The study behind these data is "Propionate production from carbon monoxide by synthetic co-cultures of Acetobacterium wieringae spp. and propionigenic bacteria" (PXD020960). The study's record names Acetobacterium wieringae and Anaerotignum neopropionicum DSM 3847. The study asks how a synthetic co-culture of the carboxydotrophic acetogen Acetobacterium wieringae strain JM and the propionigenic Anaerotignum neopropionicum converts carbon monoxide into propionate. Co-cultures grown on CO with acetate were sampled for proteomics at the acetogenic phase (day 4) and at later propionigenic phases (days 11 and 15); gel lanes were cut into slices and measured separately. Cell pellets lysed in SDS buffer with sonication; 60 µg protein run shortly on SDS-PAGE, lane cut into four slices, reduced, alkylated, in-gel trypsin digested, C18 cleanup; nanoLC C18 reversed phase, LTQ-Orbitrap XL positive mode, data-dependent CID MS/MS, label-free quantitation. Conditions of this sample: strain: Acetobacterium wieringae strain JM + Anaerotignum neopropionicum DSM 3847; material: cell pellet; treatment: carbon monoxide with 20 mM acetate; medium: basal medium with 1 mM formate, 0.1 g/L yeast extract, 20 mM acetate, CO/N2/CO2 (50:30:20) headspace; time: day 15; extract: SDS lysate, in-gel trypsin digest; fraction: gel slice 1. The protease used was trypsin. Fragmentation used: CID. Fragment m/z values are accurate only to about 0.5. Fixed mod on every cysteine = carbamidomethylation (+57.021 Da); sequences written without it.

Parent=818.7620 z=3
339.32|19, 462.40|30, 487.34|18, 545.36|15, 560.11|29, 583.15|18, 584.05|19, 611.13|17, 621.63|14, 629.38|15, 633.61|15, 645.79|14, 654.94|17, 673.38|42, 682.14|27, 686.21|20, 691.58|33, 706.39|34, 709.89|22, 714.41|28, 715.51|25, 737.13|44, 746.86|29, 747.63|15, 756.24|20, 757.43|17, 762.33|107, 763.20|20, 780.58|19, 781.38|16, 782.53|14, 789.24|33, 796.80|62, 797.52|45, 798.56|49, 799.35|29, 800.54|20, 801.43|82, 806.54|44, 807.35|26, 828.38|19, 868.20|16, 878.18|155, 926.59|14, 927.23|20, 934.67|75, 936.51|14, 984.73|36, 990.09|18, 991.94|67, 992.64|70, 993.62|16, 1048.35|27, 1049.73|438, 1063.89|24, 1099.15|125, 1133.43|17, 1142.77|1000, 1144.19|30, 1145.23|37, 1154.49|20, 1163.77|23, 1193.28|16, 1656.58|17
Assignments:
| m/z | ion |
|---|---|
| 560.11 | y11^2+ |
| 746.86 | y14^2+ |
| 762.33 | y21^3+ |
| 878.18 | y16^2+ |
| 934.67 | y17^2+ |
| 991.94 | y18^2+ |
| 1049.73 | y19^2+ |
| 1099.15 | y20^2+ |
| 1142.77 | y21^2+ |
| 1154.49 | b22^2+ |
Candidate: AVSVDDLVYCTIVDTGITASVKK
Chance of being right: 0.99
Chemical formula: C107H180N26O37S
Share of listed intensity explained: 59%
Backbone bonds with an ion: 9 of 22
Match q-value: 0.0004
Protein match: Copper amine oxidase-like N-terminal domain-containing protein (CLNEO_01590, A0A136WHZ4)
Residues: 196-218
Neutral mass: 2453.264 Da
Order not shown by the fragments: A1-V2, V8-Y9, C10-I12, V13-K22